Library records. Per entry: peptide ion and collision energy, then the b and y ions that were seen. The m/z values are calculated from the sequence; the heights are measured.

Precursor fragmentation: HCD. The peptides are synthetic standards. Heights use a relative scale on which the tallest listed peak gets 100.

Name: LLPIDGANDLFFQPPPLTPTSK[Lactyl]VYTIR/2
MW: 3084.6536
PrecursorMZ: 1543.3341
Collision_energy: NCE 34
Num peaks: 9
175.119 3 y1
821.464 5 y14^2+
1022.552 5 b10
1136.631 22 y9
1237.679 4 y10
1447.816 4 y12
1544.868 13 y13
1641.921 100 y14
1769.980 6 y15

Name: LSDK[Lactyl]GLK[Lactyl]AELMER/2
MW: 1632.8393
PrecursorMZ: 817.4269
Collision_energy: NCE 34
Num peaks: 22
175.119 15 y1
201.123 9 b2
304.162 8 y2
316.150 10 b3
435.202 13 y3
474.745 1 y7^2+
516.266 2 b4
548.286 18 y4
573.288 9 b5
659.855 5 y10^2+
677.329 20 y5
686.372 4 b6
748.366 57 y6
886.488 1 b7
948.482 61 y7
957.525 1 b8
1061.566 24 y8
1086.568 1 b9
1118.587 100 y9
1318.703 11 y10
1433.730 11 y11
1520.762 5 y12

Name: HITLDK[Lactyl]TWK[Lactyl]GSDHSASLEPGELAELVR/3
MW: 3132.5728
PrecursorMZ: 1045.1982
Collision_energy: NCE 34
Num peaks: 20
175.119 33 y1
251.150 75 b2
352.198 9 b3
387.271 8 y3
492.280 5 y9^2+
580.309 6 b5
587.351 8 y5
700.435 12 y6
875.923 7 b14^2+
905.453 6 y17^2+
983.552 100 y9
1112.595 27 y10
1225.679 12 y11
1312.711 24 y12
1383.748 18 y13
1442.222 14 y25^2+
1470.780 17 y14
1526.749 8 b12
1607.839 9 y15
1866.919 11 y18

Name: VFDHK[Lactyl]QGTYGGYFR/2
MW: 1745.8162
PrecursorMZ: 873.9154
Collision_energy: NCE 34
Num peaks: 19
175.119 32 y1
247.144 3 b2
322.187 7 y2
499.230 18 b4
542.272 5 y4
599.294 16 y5
693.333 28 y11^2+
699.346 23 b5
750.847 11 y12^2+
762.357 16 y6
824.381 7 y13^2+
827.405 6 b6
863.405 10 y7
884.426 4 b7
920.426 79 y8
1048.485 100 y9
1248.601 80 y10
1385.660 19 y11
1500.687 14 y12

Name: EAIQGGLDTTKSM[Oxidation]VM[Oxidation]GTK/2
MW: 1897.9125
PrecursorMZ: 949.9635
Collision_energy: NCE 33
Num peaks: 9
147.113 32 y1
201.087 27 b2
248.160 38 y2
314.171 9 b3
442.230 100 b4
556.273 21 b6
698.321 5 y6
885.431 5 b9
885.442 5 y17^2+

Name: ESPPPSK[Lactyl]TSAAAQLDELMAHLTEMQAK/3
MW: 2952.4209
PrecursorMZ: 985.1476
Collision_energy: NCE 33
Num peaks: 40
147.113 32 y1
217.082 11 b2
218.150 41 y2
314.135 7 b3
346.208 23 y3
410.715 12 y7^2+
411.187 19 b4
477.249 36 y4
479.245 39 y8^2+
514.763 15 y9^2+
580.284 15 y10^2+
606.292 20 y5
636.826 19 y11^2+
701.347 12 y12^2+
707.339 67 y6
758.860 9 y13^2+
795.388 57 b7
815.402 5 y14^2+
820.423 71 y7
879.432 10 y15^2+
914.950 10 y16^2+
950.469 16 y17^2+
957.482 100 y8
985.987 21 y18^2+
1028.519 86 y9
1029.503 57 y19^2+
1080.027 22 y20^2+
1159.560 81 y10
1180.085 7 y21^2+
1196.579 10 b12
1223.601 7 y22^2+
1272.128 61 y23^2+
1272.644 96 y11
1320.654 84 y24^2+
1401.687 25 y12
1516.713 49 y13
1629.797 22 y14
1757.856 12 y15
1828.893 7 y16
1899.930 7 y17